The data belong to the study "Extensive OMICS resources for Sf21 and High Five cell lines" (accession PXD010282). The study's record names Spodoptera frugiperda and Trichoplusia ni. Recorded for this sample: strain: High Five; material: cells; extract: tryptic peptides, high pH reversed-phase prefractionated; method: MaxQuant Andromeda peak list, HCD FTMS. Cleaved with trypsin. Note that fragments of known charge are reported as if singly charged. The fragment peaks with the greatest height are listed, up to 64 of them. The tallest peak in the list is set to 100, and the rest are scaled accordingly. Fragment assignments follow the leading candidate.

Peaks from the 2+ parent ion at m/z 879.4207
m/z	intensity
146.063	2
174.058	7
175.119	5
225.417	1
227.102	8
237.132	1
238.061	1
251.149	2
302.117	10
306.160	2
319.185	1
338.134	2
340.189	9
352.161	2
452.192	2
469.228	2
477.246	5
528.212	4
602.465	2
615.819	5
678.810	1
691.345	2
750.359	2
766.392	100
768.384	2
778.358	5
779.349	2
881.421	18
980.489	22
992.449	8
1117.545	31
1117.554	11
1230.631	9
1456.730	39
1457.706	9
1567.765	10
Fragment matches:
146.063  a1
174.058  b1
175.119  y1
227.102  int(PE)
237.132  int(HV)
251.149  int(LH)
302.117  b2
306.160  y2
340.189  int(PEL)
352.161  int(HVD)
452.192  y3-NH3
469.228  y3
477.246  int(PELH)
528.212  b4
615.819  y10++
691.345  int(PELHVD)
750.359  a6
766.392  y6
778.358  b6
881.421  y7
980.489  y8
992.449  b8
1117.545  y9
1230.631  y10
1456.730  y12
1567.765  y13-NH3
Putative IDs:
1) (+42.01)-MQPELHVDPSIYMR	secure, 99%
Theoretical neutral mass: 1756.8277 Da
Precursor error: -0.5 ppm
Cleavages seen: 10 of 13
Taxon: Trichoplusia ni
Observed mass: 1756.827 Da